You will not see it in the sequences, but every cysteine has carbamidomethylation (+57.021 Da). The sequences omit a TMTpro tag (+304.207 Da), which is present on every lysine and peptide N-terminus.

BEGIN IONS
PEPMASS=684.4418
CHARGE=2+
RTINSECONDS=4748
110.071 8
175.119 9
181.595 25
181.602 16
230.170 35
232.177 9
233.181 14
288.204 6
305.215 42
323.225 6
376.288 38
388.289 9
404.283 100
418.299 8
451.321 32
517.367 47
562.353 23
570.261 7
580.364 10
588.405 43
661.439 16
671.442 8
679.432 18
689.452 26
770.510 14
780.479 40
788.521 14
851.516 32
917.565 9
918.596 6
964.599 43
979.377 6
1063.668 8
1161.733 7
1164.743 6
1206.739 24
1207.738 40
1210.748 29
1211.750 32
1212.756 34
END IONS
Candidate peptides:
1. VLATVT[+27.9949]K - 90%
Calculated mass: 1366.8681 Da; Precursor error: +0.7 ppm; Bond coverage: 6 of 6; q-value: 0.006; Species: Mus musculus; Order not fixed by the main ion series: none
Assigned peaks: 451.321 -> y1 +K, 580.364 -> y2 +T[+27.9949], 679.432 -> y3 +V, 780.479 -> y4 +T, 851.516 -> y5 +A, 964.599 -> y6 +L, 404.283 -> b1 +V, 517.367 -> b2 +L, 588.405 -> b3 +A, 689.452 -> b4 +T, 788.521 -> b5 +V, 917.565 -> b6 +T[+27.9949], 562.353 -> y2-H2O, 671.442 -> b4-H2O, 770.510 -> b5-H2O, 376.288 -> a1, 305.215 -> tag ion

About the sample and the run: The biological material was derived from Mus musculus. A TMTpro 16-plex reference sample built from liver proteomes of eight genetically divergent mouse strains serves as a standard to measure reporter-ion interference, using peptides carrying strain-specific missense variants. The same mixed standard was injected in triplicate with three acquisition methods (high-resolution MS2, SPS-MS3, real-time-search MS3), each with and without FAIMS ion mobility. Recorded for this sample: material: liver; mixed channels: liver from 8 mouse strains (129S1/SvImJ, A/J, C57BL/6J, CAST/EiJ, NOD/ShiLtJ, NZO/HlLtJ, PWK/PhJ, WSB/EiJ). The digesting enzyme was trypsin. Fragmentation was carried out by HCD, with Orbitrap Eclipse as the instrument.